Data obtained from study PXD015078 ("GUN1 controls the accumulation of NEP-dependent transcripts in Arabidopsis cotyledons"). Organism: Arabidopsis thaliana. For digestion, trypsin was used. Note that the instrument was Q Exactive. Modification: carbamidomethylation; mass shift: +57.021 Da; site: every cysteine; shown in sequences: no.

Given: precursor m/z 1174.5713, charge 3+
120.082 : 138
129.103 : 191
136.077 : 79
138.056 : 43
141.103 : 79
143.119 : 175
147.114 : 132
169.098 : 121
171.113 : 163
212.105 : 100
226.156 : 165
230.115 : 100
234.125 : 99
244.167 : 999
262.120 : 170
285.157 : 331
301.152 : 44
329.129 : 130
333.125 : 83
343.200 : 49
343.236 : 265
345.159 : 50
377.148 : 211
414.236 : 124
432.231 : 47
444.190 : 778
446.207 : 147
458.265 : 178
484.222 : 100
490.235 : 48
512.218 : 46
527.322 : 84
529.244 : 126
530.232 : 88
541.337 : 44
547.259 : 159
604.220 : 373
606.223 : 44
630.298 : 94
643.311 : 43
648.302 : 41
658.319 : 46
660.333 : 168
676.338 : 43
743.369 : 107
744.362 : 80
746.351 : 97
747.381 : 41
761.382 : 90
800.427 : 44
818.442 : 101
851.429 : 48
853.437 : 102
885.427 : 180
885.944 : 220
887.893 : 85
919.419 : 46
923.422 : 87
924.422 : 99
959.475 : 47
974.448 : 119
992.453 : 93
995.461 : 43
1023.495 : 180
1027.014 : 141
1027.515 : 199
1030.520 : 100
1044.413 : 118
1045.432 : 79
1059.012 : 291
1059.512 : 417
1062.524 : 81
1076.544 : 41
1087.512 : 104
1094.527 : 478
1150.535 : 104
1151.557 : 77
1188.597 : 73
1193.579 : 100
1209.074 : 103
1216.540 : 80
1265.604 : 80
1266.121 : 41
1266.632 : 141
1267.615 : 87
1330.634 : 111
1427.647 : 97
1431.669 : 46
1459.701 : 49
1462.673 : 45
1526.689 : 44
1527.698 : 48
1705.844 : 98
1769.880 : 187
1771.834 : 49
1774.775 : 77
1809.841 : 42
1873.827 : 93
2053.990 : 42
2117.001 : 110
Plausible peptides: {"GINFDLTCALTQAPSYPNVEHVAGDM[Oxidation]FVDVPK": 0.99}
Modifications: oxidation on M26
Bonds covered: 20 of 31
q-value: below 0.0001
From protein: Indole glucosinolate O-methyltransferase 5 (IGMT5, Q9SRD4)
Position in protein: 228-259
Organism: Arabidopsis thaliana
Neutral mass: 3520.692 Da
Annotation:
ion	m/z
F immonium	120.082
y1-H2O	129.103
Y immonium	136.077
int(AP-CO)	141.103
a2	143.119
y1	147.114
int(AP)	169.098
b2	171.113
int(PN)	212.105
y2-H2O	226.156
int(TQ)	230.115
int(NF-CO)	234.125
y2	244.167
int(NF)	262.120
b3	285.157
int(TQA)	301.152
int(TCA)	333.125
int(LTQ)	343.200
y3	343.236
int(CAL)	345.159
int(NFD)	377.148
int(ALTQ)	414.236
b4	432.231
int(LTCA)	446.207
y4	458.265
int(INFD)	490.235
b5-H2O	529.244
b5-NH3	530.232
b5	547.259
b6-NH3	643.311
int(PSYPNV)	658.319
b6	660.333
b7-H2O	743.369
b7-NH3	744.362
b7	761.382
y7	851.429
y16-CH4SO++	853.437
y16++	885.427
b9-H2O	974.448
b9	992.453
y9	1023.495
y19-CH4SO++	1027.014
y19-CH4SO++ 13C	1027.515
y10-CH4SO	1030.520
y19++	1059.012
y19++ 13C	1059.512
b10-H2O	1087.512
y10	1094.527
y11	1193.579
y22++	1209.074
y23++	1265.604
y12	1330.634
y26++	1431.669
y13	1459.701
y16	1769.880
y19	2117.001